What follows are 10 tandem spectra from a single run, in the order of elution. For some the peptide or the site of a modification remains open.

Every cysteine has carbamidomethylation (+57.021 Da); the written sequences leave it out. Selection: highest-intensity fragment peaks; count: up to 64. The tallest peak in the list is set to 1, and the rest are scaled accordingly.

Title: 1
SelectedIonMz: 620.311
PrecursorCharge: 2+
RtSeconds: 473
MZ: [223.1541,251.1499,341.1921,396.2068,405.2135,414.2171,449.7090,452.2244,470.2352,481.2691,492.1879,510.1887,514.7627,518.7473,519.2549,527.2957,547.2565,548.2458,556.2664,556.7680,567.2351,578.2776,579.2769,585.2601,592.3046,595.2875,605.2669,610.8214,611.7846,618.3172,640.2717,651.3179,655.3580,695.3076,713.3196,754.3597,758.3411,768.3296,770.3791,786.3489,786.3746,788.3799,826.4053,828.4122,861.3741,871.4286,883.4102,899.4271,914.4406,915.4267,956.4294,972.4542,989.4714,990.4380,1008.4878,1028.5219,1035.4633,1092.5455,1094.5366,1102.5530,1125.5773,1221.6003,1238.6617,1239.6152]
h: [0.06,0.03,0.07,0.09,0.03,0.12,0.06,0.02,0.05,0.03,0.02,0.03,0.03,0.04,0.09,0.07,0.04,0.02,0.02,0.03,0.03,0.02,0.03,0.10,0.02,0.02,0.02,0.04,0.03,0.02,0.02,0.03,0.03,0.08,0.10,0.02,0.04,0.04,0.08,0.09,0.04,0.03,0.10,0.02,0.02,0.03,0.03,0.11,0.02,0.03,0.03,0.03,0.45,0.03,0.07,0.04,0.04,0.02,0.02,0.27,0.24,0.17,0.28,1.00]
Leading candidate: HLYLQDEHGK 0.99
Explained peaks:
341.19 → y3
470.24 → y4
585.26 → y5
713.32 → y6
826.41 → y7
989.47 → y8
1102.55 → y9
251.15 → b2
414.22 → b3
527.30 → b4
655.36 → b5
770.38 → b6
899.43 → b7
518.75 → b8++
547.26 → b9++
452.22 → y4-H2O
695.31 → y6-H2O
972.45 → y8-NH3
396.21 → b3-H2O
223.15 → a2
871.43 → a7
611.78 → p-NH3++
1239.62 → p
405.21 → int(YLQ)

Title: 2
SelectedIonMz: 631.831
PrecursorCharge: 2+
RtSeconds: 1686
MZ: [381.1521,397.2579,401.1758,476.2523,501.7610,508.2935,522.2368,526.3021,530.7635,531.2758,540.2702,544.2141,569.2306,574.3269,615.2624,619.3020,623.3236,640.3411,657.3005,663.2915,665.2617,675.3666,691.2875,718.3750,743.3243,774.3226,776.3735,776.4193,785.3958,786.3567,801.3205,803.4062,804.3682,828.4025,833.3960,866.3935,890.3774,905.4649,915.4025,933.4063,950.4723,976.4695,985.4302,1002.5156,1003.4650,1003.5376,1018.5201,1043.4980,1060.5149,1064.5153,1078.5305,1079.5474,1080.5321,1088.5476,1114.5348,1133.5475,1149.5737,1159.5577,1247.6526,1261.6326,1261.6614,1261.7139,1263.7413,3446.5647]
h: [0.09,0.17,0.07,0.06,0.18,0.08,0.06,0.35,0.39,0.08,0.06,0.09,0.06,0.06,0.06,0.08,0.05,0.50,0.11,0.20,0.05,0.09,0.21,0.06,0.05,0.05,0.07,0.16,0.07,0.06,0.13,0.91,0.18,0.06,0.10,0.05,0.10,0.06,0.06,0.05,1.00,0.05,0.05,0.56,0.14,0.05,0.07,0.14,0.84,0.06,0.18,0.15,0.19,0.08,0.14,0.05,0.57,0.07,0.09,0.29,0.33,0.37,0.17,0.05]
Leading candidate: IAQFYNEHLK 0.99
Explained peaks:
397.26 → y3
526.30 → y4
640.34 → y5
803.41 → y6
950.47 → y7
1078.53 → y8
1149.57 → y9
623.32 → b5
866.39 → b7
1003.47 → b8
508.29 → y4-H2O
785.40 → y6-H2O
1060.51 → y8-H2O
530.76 → y8-H2O++
381.15 → int(NEH)
544.21 → int(YNEH)

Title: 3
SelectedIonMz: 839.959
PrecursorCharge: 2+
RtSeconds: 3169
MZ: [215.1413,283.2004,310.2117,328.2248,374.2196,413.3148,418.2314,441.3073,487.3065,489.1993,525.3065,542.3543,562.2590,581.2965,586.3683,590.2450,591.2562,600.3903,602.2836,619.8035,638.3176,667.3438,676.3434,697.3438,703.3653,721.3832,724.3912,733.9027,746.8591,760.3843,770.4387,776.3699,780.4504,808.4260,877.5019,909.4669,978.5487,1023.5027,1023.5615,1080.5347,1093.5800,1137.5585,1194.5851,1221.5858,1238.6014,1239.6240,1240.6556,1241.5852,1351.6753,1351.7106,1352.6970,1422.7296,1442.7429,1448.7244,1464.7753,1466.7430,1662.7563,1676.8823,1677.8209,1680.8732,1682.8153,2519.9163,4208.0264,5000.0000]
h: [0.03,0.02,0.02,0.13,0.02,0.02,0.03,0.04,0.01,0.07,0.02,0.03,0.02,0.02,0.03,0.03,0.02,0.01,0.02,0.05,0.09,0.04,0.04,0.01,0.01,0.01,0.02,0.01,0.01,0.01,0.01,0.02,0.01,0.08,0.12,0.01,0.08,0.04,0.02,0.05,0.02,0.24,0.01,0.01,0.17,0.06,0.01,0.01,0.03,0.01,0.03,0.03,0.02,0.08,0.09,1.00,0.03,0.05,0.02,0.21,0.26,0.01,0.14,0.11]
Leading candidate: TLLLTGGATVNSTQFR 0.75; alternatively something else 0.25
Explained peaks:
638.32 → y5
1023.50 → y9
1080.53 → y10
1137.56 → y11
1238.60 → y12
619.80 → y12++
1351.71 → y13
676.34 → y13++
1464.78 → y14
215.14 → b2
328.22 → b3
441.31 → b4
542.35 → b5
1221.59 → y12-NH3
667.34 → y13-H2O++
724.39 → y14-NH3++
310.21 → b3-H2O
1023.56 → b11-H2O

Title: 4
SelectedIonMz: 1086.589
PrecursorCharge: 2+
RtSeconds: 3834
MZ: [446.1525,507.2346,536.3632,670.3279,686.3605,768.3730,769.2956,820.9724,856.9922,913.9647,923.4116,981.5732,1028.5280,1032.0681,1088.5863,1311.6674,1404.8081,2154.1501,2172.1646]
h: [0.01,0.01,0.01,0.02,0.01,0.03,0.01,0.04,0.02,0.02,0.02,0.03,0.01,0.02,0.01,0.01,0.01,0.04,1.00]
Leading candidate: MDTLAHVLFYPQKPLAATR 0.60; alternatively something else 0.40
Explained peaks:
1404.81 → y12
820.97 → y14++
768.37 → b7
1028.53 → b9
2172.16 → p

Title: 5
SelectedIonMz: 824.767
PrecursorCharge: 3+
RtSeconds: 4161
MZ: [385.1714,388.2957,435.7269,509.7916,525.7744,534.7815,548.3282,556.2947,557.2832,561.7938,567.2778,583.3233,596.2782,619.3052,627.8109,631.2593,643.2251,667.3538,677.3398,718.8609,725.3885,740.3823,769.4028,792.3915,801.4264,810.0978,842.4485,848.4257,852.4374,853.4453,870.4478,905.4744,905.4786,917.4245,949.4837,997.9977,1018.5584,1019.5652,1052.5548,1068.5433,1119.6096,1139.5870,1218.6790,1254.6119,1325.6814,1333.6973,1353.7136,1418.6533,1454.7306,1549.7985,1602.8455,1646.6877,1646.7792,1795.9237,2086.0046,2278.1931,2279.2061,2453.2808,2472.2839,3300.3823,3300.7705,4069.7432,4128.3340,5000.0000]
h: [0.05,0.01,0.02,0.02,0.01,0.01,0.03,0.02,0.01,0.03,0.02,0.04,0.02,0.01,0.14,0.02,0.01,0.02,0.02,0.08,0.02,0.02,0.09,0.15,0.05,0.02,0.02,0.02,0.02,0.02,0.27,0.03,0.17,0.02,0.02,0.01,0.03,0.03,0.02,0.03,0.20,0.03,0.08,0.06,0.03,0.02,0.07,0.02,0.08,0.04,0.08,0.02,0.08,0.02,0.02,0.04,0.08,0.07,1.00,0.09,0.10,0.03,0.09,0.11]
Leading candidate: KEQFATLSYATLRCGGRICIK 0.60; alternatively AVDRNGNGELDLTDVMALAAIVSK 0.05; alternatively something else 0.35
The evidence is split between these peptides.
Explained peaks for the first candidate:
1119.61 → y9
1333.70 → y11
667.35 → y11++
905.47 → b8
1068.54 → b9
534.78 → b9++
1139.59 → b10
1353.71 → b12
1549.80 → y13-H2O
801.43 → b7-NH3
525.77 → b9-H2O++

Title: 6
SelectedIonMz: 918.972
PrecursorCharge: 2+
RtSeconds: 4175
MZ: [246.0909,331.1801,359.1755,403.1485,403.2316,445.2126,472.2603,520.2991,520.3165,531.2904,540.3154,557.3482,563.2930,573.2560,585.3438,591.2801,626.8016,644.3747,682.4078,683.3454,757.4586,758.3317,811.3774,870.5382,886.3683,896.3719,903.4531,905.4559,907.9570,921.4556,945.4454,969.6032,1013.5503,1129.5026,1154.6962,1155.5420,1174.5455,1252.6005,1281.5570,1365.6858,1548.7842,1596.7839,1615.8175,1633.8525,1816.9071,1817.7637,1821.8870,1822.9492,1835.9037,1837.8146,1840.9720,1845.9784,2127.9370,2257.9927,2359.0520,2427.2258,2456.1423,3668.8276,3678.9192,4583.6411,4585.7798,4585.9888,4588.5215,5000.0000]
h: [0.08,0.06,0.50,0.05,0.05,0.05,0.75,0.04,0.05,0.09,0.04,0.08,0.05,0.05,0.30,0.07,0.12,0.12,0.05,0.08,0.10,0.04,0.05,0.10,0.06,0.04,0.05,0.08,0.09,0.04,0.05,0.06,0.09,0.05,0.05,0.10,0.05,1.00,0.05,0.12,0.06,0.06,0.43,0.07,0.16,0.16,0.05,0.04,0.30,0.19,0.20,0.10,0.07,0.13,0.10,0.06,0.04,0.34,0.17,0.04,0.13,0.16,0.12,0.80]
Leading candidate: NMIIIPGYCVANTVGSK 0.90
Explained peaks:
1155.54 → y11
1252.60 → y12
626.80 → y12++
1365.69 → y13
683.35 → y13++
246.09 → b2
359.18 → b3
472.26 → b4
585.34 → b5
331.18 → a3
557.35 → a5

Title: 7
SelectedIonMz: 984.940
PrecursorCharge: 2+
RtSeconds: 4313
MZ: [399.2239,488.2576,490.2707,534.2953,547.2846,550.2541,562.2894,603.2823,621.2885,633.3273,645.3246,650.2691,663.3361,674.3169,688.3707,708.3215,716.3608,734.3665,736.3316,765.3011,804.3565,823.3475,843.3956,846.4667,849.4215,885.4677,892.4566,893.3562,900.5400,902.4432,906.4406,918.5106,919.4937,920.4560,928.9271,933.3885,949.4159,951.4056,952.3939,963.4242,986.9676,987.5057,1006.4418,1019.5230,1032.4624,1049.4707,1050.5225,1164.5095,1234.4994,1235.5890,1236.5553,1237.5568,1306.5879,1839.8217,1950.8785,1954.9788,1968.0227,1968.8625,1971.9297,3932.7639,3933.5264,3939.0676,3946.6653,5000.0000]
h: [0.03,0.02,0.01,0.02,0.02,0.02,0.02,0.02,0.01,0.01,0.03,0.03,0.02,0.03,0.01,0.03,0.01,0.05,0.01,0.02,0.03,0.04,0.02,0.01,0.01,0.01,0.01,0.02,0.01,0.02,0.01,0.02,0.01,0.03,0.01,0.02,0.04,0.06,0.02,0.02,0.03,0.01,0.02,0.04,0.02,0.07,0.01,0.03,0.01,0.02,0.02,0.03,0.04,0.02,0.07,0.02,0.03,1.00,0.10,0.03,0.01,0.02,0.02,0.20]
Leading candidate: MKIDDAMSAIQDEWCR 0.90
Explained peaks:
650.27 → y4
765.30 → y5
893.36 → y6
1006.44 → y7
1164.51 → y9
488.26 → b4
603.28 → b5
674.32 → b6
963.42 → b9
1968.86 → p

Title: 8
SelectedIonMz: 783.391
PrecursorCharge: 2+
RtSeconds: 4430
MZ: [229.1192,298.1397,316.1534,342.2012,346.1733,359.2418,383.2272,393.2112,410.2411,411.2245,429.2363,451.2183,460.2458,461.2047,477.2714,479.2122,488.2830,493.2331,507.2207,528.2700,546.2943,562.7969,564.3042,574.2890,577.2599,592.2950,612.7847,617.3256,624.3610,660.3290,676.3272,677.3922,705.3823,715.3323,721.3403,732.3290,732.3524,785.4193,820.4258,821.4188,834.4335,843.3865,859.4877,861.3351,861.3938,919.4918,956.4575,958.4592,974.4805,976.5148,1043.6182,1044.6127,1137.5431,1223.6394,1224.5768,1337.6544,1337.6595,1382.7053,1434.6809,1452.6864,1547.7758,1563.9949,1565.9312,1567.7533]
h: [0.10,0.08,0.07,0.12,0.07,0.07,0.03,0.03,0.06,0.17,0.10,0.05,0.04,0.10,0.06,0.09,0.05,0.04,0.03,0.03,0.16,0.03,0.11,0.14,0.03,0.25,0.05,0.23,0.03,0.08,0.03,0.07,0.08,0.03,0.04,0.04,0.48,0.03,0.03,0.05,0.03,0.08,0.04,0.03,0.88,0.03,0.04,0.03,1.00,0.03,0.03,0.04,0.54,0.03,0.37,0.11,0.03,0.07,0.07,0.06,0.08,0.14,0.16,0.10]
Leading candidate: IDLSYLEDEELAR 0.50; alternatively LDLSYLEDEELAR 0.50
The I/L forms fit the peaks equally well.
Explained peaks for the first candidate:
359.24 → y3
488.28 → y4
617.33 → y5
732.35 → y6
861.39 → y7
974.48 → y8
1137.54 → y9
1224.58 → y10
1337.66 → y11
1452.69 → y12
229.12 → b2
342.20 → b3
429.24 → b4
592.30 → b5
705.38 → b6
715.33 → y6-NH3
843.39 → y7-H2O
660.33 → y11-H2O++
1434.68 → y12-H2O
411.22 → b4-H2O
574.29 → b5-H2O
564.30 → a5
677.39 → a6
298.14 → int(DLS-H2O)
316.15 → int(DLS)
477.27 → int(LSYL)
479.21 → int(DLSY)
493.23 → int(SYLE)

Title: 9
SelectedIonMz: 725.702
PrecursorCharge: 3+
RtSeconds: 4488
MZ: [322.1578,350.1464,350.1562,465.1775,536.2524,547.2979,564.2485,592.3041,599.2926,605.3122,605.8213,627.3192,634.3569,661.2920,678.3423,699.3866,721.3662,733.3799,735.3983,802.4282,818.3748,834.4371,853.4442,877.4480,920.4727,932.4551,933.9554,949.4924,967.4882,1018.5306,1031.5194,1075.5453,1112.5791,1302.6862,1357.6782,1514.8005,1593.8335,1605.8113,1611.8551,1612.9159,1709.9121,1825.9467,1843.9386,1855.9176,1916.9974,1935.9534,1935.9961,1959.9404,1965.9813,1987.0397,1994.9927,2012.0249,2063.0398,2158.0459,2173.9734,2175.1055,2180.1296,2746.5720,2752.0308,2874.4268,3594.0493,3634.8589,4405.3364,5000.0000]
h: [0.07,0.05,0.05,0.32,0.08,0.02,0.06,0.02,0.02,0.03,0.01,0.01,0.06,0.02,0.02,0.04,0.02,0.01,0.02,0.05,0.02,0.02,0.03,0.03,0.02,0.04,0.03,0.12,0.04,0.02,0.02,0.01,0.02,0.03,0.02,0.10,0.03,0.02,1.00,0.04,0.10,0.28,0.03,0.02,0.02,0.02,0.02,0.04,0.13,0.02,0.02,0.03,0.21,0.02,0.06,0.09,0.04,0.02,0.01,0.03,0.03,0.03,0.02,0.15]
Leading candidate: YWDVPPVGFEHITPVQYK 0.90
Explained peaks:
634.36 → y5
735.40 → y6
1514.80 → y13
1611.86 → y14
1825.95 → y16
2012.02 → y17
350.15 → b2
465.18 → b3
564.25 → b4
661.29 → b5
1593.83 → y14-H2O
1994.99 → y17-NH3
322.16 → a2
536.25 → a4

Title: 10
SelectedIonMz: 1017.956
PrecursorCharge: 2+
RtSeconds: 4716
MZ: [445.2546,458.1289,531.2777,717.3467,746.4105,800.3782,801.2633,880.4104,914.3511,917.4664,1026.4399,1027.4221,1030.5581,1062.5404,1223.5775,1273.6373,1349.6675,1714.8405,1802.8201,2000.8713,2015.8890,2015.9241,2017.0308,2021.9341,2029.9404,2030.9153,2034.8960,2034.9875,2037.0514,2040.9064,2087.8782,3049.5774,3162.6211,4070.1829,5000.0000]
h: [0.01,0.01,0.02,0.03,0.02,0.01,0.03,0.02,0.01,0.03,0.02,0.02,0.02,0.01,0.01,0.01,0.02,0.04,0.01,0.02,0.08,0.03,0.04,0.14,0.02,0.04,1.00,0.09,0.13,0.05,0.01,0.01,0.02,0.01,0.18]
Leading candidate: CCHDLDLIQYWMQPR 0.90
Explained peaks:
531.28 → y4
717.35 → y5
880.41 → y6
1349.67 → y10
1714.84 → y13
458.13 → b3
801.26 → b6
914.35 → b7
1027.42 → b8
2034.90 → p

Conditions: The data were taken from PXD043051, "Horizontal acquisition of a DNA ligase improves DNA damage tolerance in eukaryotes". This one is from Adineta vaga. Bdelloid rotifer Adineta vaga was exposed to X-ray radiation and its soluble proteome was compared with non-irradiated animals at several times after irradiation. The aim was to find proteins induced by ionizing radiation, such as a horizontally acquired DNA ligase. Experimental condition: material: whole animal soluble protein extract. The digesting enzyme was trypsin. Run on timsTOF Pro.